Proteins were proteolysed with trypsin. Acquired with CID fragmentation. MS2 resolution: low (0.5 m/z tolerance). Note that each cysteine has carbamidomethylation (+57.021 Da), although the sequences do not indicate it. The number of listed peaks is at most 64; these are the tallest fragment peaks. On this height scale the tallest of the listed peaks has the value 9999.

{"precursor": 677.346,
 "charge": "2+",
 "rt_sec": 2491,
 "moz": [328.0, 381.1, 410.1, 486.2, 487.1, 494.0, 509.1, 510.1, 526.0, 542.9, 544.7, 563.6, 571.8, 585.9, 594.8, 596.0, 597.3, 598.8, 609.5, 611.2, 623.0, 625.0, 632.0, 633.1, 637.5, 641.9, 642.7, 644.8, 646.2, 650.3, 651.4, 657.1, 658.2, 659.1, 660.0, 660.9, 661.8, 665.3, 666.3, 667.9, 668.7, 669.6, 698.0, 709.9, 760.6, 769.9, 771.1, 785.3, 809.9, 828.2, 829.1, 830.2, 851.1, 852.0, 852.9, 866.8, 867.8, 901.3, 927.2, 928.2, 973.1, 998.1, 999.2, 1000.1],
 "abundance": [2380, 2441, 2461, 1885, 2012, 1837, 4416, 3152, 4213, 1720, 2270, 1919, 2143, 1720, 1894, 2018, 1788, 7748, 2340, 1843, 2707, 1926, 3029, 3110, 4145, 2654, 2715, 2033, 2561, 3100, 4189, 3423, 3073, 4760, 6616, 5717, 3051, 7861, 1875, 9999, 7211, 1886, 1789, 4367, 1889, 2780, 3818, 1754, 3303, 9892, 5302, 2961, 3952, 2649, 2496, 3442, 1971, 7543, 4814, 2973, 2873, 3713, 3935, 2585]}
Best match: ANAVAVGNYLM(ox)SK (secure, 99%)
Modified residues: oxidation on M11
Explained intensity: 26%
Backbone bonds with an ion: 7 of 12
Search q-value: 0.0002
Measured neutral mass: 1352.677 Da
Fragment matches: a4 at 328.0, y3 at 381.1, y4 at 494.0, b6 at 526.0, y5 at 657.1, parent-18^2 at 667.9, y6 at 771.1, y7 at 828.2, y7 iso1 at 829.1, y8 at 927.2, y8 iso1 at 928.2, b10 at 973.1, y9 at 998.1